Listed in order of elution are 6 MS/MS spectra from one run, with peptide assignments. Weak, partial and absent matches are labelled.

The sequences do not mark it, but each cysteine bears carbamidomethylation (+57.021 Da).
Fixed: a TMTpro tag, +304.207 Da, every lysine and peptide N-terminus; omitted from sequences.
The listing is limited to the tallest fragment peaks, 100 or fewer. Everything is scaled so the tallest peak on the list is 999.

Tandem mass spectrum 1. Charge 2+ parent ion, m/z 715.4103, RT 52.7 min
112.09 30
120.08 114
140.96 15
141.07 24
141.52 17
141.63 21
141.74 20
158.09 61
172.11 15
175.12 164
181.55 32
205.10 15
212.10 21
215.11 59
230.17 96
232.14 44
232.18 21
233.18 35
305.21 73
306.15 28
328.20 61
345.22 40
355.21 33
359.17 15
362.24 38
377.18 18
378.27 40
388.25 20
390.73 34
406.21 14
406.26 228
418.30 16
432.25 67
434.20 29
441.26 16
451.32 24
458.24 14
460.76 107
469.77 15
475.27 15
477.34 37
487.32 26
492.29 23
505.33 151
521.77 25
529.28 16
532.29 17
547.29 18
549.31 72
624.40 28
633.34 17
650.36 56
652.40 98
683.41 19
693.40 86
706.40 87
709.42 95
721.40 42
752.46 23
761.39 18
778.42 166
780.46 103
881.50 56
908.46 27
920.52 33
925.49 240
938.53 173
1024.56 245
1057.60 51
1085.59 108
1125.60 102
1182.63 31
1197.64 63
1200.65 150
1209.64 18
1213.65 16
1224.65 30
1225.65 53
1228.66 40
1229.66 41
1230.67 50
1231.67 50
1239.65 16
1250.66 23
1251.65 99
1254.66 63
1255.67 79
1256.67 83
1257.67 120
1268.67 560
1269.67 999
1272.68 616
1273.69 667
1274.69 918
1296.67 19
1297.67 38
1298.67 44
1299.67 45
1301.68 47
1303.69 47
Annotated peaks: 175.12 [y1] | 232.14 [y2] | 345.22 [y3] | 492.29 [y4] | 549.31 [y5] | 650.36 [y6] | 721.40 [y7] | 778.42 [y8] | 925.49 [y9] | 1024.56 [y10] | 406.26 [b1] | 505.33 [b2] | 652.40 [b3] | 709.42 [b4] | 780.46 [b5] | 881.50 [b6] | 938.53 [b7] | 1085.59 [b8] | 158.09 [y1-NH3] | 215.11 [y2-NH3] | 328.20 [y3-NH3] | 475.27 [y4-NH3] | 532.29 [y5-NH3] | 633.34 [y6-NH3] | 761.39 [y8-NH3] | 908.46 [y9-NH3] | 487.32 [b2-H2O] | 920.52 [b7-H2O] | 378.27 [a1] | 477.34 [a2] | 624.40 [a3] | 752.46 [a5] | 1057.60 [a8] | 706.40 [parent-H2O++] | 306.15 [internal-TGF] | 377.18 [internal-FGAT] | 112.09 [imm R-NH3] | 120.08 [imm F] | 305.21 [whole tag]
Proposed peptide: TVFGATGFLGR
Conf.: 99%
Lower-ranked matches: none
Elemental formula: C60[13C]7H105N15[15N]2O17; Taxon: Mus musculus; Neutral mass: 1428.806 Da

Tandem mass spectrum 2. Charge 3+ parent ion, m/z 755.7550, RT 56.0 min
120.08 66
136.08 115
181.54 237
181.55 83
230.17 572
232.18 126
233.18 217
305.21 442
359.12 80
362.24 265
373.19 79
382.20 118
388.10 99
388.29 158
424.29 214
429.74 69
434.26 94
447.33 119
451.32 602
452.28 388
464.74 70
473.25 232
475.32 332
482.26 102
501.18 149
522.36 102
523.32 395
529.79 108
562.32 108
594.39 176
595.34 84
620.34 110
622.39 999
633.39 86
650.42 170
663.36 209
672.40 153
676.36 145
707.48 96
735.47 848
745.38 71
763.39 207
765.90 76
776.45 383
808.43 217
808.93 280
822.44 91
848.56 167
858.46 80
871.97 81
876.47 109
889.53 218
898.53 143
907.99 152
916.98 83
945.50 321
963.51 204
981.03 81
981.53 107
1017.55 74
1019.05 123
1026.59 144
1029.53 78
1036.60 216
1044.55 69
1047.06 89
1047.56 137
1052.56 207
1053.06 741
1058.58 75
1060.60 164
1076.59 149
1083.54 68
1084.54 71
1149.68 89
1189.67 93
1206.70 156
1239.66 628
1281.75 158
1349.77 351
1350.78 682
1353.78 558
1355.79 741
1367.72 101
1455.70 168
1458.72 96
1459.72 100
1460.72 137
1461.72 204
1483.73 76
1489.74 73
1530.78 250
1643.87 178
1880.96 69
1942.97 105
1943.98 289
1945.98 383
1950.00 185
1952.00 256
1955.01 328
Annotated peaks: 451.32 [y1] | 522.36 [y2] | 650.42 [y3] | 1029.53 [y7] | 1239.66 [y9] | 620.34 [y9++] | 1367.72 [y10] | 1530.78 [y11] | 765.90 [y11++] | 1643.87 [y12] | 822.44 [y12++] | 871.97 [y13++] | 452.28 [b1] | 523.32 [b2] | 622.39 [b3] | 735.47 [b4] | 898.53 [b5] | 1026.59 [b6] | 633.39 [y3-NH3] | 424.29 [a1] | 594.39 [a3] | 707.48 [a4] | 120.08 [imm F] | 136.08 [imm Y] | 305.21 [whole tag]
Proposed peptide: FAVLYQPLAGNDQAK and a sodium ion in place of a proton (+21.982 Da), position not fixed by the fragments
Conf.: 90%
Lower-ranked matches: none
Taxon: Mus musculus; Neutral mass: 2264.243 Da

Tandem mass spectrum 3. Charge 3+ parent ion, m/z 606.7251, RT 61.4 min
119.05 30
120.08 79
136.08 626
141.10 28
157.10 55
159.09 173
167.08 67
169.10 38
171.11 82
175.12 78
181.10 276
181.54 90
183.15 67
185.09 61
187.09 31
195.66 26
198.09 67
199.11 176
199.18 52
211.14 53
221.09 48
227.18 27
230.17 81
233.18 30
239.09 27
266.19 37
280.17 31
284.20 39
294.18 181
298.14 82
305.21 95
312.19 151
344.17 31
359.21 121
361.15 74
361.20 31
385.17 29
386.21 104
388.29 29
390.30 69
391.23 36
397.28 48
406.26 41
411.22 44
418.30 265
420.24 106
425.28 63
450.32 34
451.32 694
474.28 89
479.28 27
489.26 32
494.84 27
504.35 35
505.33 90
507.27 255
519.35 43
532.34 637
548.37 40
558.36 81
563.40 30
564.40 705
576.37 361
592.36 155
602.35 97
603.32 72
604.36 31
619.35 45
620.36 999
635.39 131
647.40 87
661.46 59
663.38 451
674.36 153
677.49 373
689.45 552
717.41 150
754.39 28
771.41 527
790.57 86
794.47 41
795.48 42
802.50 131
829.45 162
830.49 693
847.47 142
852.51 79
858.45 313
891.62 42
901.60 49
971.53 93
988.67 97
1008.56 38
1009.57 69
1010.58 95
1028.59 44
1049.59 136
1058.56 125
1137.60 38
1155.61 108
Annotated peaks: 451.32 [y1] | 564.40 [y2] | 677.49 [y3] | 790.57 [y4] | 891.62 [y5] | 988.67 [y6] | 494.84 [y6++] | 420.24 [b1] | 507.27 [b2] | 620.36 [b3] | 717.41 [b4] | 830.49 [b5] | 1028.59 [b7] | 489.26 [b2-H2O] | 602.35 [b3-H2O] | 603.32 [b3-NH3] | 1010.58 [b7-H2O] | 479.28 [a2] | 592.36 [a3] | 802.50 [a5] | 294.18 [internal-IPT-H2O] | 312.19 [internal-IPT] | 425.28 [internal-IPTI] | 305.21 [whole tag]
Proposed peptide: N(deam)SIPIPTIIIK
Conf.: 99%
Lower-ranked matches: none
Elemental formula: C73[13C]14H150N14[15N]4O22; Taxon: Mus musculus; Neutral mass: 1817.153 Da

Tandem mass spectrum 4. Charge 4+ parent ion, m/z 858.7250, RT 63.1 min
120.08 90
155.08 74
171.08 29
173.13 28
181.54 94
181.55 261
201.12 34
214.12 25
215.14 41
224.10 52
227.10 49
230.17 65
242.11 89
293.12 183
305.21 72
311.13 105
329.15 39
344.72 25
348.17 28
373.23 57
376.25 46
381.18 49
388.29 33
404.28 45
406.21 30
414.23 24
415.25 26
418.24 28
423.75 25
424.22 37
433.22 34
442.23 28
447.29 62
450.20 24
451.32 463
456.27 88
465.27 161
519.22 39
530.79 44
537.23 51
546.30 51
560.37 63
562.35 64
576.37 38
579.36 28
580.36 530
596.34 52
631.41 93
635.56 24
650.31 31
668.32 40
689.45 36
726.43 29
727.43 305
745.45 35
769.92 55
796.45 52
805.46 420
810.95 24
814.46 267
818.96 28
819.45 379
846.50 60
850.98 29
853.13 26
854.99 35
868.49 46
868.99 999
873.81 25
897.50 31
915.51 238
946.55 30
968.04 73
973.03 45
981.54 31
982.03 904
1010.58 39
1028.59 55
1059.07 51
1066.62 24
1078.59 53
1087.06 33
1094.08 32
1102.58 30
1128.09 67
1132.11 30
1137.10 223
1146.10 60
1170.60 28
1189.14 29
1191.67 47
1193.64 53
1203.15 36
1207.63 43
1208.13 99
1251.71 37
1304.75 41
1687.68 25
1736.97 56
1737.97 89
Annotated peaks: 451.32 [y1] | 580.36 [y2] | 727.43 [y3] | 814.46 [y4] | 915.51 [y5] | 1028.59 [y6] | 376.25 [b1] | 447.29 [b2] | 560.37 [b3] | 631.41 [b4] | 745.45 [b6] | 846.50 [b7] | 1078.59 [b9] | 1191.67 [b10] | 1304.75 [b11] | 769.92 [b13++] | 819.45 [b14++] | 1736.97 [b15] | 868.99 [b15++] | 982.03 [b17++] | 1059.07 [b19++] | 1102.58 [b20++] | 1146.10 [b21++] | 562.35 [y2-H2O] | 796.45 [y4-H2O] | 897.50 [y5-H2O] | 1010.58 [y6-H2O] | 973.03 [b17-H2O++] | 1137.10 [b21-H2O++] | 1193.64 [b22-H2O++] | 155.08 [internal-PG] | 173.13 [internal-SL-CO] | 201.12 [internal-SL] | 215.14 [internal-LT] | 224.10 [internal-PGS-H2O] | 227.10 [internal-PE] | 242.11 [internal-PGS] | 329.15 [internal-PGSS] | 348.17 [internal-ID(-h2o)H] | 381.18 [internal-PEPG] | 415.25 [internal-SLLT] | 433.22 [internal-D(-h2o)HVV] | 442.23 [internal-PGSSL] | 120.08 [imm F] | 305.21 [whole tag] | 1737.97 [b15 isotope]
Proposed peptide: AALAGGTTMIID(-h2o)HVVPEPGSSLLTSFEK
Conf.: 85%
Lower-ranked matches: none
Elemental formula: C142[13C]14H253N33[15N]4O46S; Taxon: Mus musculus; Neutral mass: 3430.871 Da

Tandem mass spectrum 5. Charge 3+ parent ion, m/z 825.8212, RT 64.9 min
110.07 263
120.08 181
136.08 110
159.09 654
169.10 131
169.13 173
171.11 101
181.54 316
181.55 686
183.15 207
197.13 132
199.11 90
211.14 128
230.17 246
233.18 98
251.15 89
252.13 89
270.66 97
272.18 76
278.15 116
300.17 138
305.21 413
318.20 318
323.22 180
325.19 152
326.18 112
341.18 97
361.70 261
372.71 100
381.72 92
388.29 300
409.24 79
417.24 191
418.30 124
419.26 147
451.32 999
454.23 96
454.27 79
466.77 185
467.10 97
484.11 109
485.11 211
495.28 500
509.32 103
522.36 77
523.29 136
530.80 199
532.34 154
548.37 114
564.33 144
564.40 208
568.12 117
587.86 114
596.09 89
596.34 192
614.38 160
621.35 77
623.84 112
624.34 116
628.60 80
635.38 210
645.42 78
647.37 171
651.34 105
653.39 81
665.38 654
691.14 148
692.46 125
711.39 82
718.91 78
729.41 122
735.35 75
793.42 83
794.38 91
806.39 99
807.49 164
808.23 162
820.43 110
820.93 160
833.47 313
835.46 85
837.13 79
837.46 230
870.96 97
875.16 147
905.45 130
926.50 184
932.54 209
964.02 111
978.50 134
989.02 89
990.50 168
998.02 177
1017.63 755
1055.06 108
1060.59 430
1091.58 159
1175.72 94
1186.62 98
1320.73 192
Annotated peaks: 451.32 [y1] | 564.40 [y2] | 692.46 [y3] | 807.49 [y4] | 1017.63 [y6] | 509.32 [y6++] | 564.33 [b3] | 665.38 [b4] | 833.47 [b6] | 932.54 [b7] | 1060.59 [b9] | 647.37 [b4-H2O] | 325.19 [internal-PAVG] | 341.18 [internal-ATPA] | 454.23 [internal-PIDQ] | 159.09 [imm W] | 305.21 [whole tag]
Proposed peptide: STATPAVGAWLVPIDQLK
Conf.: 99%
Lower-ranked matches: none
Elemental formula: C102[13C]14H189N23[15N]4O31; Taxon: Mus musculus; Neutral mass: 2474.442 Da

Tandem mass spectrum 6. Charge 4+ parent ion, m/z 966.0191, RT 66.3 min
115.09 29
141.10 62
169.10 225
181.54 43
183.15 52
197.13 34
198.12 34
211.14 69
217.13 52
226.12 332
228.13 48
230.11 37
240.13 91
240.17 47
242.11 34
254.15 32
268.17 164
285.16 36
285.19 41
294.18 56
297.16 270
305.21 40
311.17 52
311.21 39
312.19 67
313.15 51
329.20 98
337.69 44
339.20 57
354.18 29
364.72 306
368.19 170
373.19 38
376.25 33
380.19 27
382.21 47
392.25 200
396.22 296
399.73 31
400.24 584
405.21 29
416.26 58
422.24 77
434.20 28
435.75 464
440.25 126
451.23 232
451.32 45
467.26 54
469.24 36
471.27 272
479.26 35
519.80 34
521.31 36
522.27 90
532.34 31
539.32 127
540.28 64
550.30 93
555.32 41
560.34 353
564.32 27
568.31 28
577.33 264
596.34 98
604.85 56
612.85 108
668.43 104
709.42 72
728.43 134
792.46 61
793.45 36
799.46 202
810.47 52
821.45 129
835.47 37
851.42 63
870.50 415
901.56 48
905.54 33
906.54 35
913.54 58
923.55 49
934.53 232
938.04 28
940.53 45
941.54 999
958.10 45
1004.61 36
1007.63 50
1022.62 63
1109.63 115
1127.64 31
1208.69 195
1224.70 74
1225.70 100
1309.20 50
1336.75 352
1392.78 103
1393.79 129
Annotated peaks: 416.26 [y3] | 1127.64 [y10] | 564.32 [y10++] | 1224.70 [y11] | 612.85 [y11++] | 1392.78 [y13] | 376.25 [b1] | 577.33 [b3] | 821.45 [b5] | 934.53 [b6] | 941.54 [y8-H2O] | 471.27 [y8-H2O++] | 1109.63 [y10-H2O] | 555.32 [y10-H2O++] | 793.45 [a5] | 906.54 [a6] | 226.12 [internal-GAP] | 242.11 [internal-PSG] | 297.16 [internal-QPA] | 313.15 [internal-TNP] | 373.19 [internal-PFQ] | 305.21 [whole tag] | 1225.70 [y11 isotope] | 1393.79 [y13 isotope]
Proposed peptide: ASNPFLPSGAPPTGPSVTNPFQPAPPATLTLN(deam)QLR
Conf.: 50%
Lower-ranked matches: none
Neutral mass: 3860.047 Da

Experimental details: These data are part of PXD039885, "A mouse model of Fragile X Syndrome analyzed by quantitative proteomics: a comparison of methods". The analysed material came from Mus musculus. Cryopulverized cerebellum lysed by sonication, DTT/CAA, SP3 cleanup and on-bead Trypsin/LysC digestion; TMTpro labeling and high pH reverse phase fractionation; EASY-nLC 1200, 50 cm EASY-Spray column, Orbitrap Eclipse with MS2, SPS-MS3 or RTS-MS3 acquisition. Conditions of this sample: material: cerebellum; tmt mix: wild type and Fmr1 knockout. Proteins were proteolysed with trypsin. Mass spectrometer Orbitrap Eclipse, fragmentation HCD.